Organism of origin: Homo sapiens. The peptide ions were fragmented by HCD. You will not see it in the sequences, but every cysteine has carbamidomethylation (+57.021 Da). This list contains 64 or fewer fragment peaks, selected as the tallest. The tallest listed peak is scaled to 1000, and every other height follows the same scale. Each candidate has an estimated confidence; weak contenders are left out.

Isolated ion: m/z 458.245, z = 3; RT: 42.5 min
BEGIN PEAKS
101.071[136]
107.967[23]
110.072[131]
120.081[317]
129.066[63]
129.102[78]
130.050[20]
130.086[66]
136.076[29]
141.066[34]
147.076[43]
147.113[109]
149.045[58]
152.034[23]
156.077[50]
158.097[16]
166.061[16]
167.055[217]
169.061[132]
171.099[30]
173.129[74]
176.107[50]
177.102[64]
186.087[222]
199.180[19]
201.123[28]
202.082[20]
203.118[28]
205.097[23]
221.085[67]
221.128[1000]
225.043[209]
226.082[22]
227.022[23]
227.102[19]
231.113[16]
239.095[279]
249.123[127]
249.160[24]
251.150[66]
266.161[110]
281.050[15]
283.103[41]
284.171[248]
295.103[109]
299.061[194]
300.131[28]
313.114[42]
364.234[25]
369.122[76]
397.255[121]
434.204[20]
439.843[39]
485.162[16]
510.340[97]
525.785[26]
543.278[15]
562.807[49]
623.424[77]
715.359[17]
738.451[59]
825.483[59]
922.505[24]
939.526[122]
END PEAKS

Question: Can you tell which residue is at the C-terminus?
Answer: That is lysine (K).

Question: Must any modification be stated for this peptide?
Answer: No modifications to list.

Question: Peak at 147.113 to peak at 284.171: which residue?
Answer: Gap of 137.058 observed, consistent with residue mass 137.059 for histidine (H).

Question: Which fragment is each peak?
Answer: y1 +K 147.113, y2 +H 284.171, y3 +I 397.255, y4 +L 510.340, y5 +L 623.424, y6 +D 738.451, y7 +S 825.483, y8 +N 939.526, y10++ +GQ 562.807, b2 +TF 249.123, b4 +GQ 434.204, y1-H2O 129.102, y1-NH3 130.086, y2-H2O 266.161, y8-NH3 922.505, y9-NH3++ 525.785, b2-H2O 231.113, a2 221.128, internal FG-CO 177.102, internal GQ 186.087, internal NS 202.082, internal FG 205.097, internal IH 251.150, internal GQN 300.131, internal LIH 364.234, imm. Q 101.071, imm. H 110.072, imm. F 120.081

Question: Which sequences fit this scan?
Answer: TFGQNSDLLIHK [very high, 99%]

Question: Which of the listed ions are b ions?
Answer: b2 and b4.

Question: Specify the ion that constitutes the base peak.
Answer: You are looking at a2 at m/z 221.128, which corresponds to the first 2 residues (TF), charge 1+, minus CO.